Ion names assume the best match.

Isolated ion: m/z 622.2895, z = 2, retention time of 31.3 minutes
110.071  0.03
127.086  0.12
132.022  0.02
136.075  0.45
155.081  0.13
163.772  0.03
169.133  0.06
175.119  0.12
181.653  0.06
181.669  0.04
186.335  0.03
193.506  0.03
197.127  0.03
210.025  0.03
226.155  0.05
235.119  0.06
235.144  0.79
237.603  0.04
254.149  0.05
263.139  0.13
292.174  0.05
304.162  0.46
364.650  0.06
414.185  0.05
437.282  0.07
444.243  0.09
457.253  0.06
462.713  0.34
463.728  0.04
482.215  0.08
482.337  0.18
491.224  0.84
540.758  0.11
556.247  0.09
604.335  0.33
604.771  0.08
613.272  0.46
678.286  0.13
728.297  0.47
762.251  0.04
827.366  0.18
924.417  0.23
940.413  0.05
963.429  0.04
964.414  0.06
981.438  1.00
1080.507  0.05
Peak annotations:
  175.119 y_1 +R
  304.162 y_2 +E
  556.247 y_4 +HD
  613.272 y_5 +G
  728.297 y_6 +D
  364.650 y_6(2+)
  827.366 y_7 +V
  414.185 y_7(2+)
  924.417 y_8 +P
  462.713 y_8(2+)
  981.438 y_9 +G
  491.224 y_9(2+)
  1080.507 y_10 +V
  540.758 y_10(2+)
  263.139 b_2 +YV
  940.413 b_9
  963.429 y_9-H2O
  964.414 y_9-NH3
  482.215 y_9-H2O(2+)
  235.144 a_2
  127.086 GP-CO internal
  155.081 GP internal
  169.133 PV-CO internal
  197.127 PV internal
  254.149 VGP internal
  110.071 H immonium
  136.075 Y immonium
Proposed sequence: YVGPVDGHDER
Match probability: 99%
Close rivals: nothing close
Mods: none; Precursor mass error: +1.2 ppm; Matched intensity: 82%; Backbone bonds with an ion: 9 of 10; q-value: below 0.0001; Protein: 1-deoxy-D-xylulose-5-phosphate synthase (dxs, P9WNS3); Protein positions: 246-256; Precursor neutral mass: 1242.564 Da

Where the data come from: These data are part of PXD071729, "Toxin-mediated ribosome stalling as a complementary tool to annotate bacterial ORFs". The sample was sourced from Mycobacterium tuberculosis H37Rv. Proteins were cut into peptides with trypsin. Note that the instrument was Orbitrap Eclipse.